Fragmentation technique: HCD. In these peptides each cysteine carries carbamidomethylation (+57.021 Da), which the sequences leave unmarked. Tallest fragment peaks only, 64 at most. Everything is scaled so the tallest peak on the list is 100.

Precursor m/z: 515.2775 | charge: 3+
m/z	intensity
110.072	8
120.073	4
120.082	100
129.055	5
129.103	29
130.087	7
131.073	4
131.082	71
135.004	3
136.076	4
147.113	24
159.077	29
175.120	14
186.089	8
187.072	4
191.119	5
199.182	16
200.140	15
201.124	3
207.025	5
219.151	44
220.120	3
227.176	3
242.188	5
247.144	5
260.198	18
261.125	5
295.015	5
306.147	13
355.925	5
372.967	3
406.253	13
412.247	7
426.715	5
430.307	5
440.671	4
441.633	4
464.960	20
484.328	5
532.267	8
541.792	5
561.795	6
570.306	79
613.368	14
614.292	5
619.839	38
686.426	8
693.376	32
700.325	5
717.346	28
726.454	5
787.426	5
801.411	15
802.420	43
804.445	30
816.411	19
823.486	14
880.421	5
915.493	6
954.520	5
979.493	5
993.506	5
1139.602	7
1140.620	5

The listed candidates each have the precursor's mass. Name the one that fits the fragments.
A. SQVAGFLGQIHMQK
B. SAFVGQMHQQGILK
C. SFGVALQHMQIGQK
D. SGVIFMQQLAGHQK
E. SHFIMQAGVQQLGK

It is B, SAFVGQMHQQGILK. Tally of matched b and y ions: 2 for A, 14 for B, 2 for C, 1 for D and 2 for E.

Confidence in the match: 99%
Fragment annotation: 110.072 (imm. H), 120.082 (imm. F), 129.103 (y1-H2O), 130.087 (y1-NH3), 131.082 (a2), 147.113 (y1), 159.077 (b2), 186.089 (internal GQ), 199.182 (internal IL-CO), 219.151 (internal FV-CO), 227.176 (internal IL), 242.188 (y2-H2O), 247.144 (internal FV), 260.198 (y2), 306.147 (b3), 412.247 (y7^2), 430.307 (y4), 541.792 (y9^2), 561.795 (y10-NH3^2), 570.306 (y10^2), 619.839 (y11^2), 686.426 (y6), 693.376 (y12^2), 823.486 (y7), 954.520 (y8), 1139.602 (y10)
Probable second peptide in the scan: KGIVQSIVGQGYHR, 3+, precursor 514.63. Ions: 175.120 (y1), 532.267 (y4), 613.368 (b6), 717.346 (y6), 726.454 (b7), 816.411 (y7)